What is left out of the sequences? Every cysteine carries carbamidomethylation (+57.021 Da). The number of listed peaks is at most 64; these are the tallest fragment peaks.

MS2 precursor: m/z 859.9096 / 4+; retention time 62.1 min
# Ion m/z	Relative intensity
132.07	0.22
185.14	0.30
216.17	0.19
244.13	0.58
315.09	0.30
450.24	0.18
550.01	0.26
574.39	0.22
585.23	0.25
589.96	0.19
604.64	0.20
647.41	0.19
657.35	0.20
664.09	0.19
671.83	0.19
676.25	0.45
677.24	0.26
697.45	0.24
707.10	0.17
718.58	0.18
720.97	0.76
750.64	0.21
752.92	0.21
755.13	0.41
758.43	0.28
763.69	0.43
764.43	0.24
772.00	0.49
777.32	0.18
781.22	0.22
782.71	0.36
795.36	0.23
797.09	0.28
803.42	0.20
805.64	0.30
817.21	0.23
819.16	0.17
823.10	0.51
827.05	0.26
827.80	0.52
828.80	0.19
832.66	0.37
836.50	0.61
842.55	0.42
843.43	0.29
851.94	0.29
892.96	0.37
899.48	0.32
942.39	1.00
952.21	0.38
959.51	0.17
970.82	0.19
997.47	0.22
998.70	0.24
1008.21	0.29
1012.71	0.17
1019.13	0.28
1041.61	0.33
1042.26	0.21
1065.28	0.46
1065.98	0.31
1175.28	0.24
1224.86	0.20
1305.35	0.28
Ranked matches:
1. GWAYAAAHPDEAAEIVLENDASGAQTETHQKR, 0.90
Molecular formula: C147H222N44O52
Precursor error: +0.4 ppm
Share of listed intensity explained: 36%
Stretches of unproven order: G1-W2, Y4-H8, P9-E11, A12-E14, N19-D20, A21-G23, A24-Q25, T26-R32
Peaks accounted for: 216.17 (a2 or y3^2+), 244.13 (b2), 315.09 (b3), 450.24 (y7^2+ or a4), 550.01 (y9^2+), 585.23 (b11^2+), 657.35 (y12^2+), 720.97 (b14^2+), 772.00 (y14^2+), 777.32 (b15^2+), 827.05 (b16^2+), 836.50 (y15^2+), 892.96 (y16^2+), 899.48 (y7), 942.39 (y17^2+), 1041.61 (y29^3+), 1065.28 (y30^3+), 1305.35 (y24^2+)

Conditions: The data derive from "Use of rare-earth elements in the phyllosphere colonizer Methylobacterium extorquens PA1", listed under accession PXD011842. Species: Methylorubrum extorquens PA1. Sample details: strain: PA1; material: bacterial cells; setting: in planta (Arabidopsis thaliana phyllosphere). The proteins underwent trypsin digestion. For these measurements the instrument was Orbitrap Fusion and fragmentation was done by HCD. Fragment tolerance: 0.5 m/z.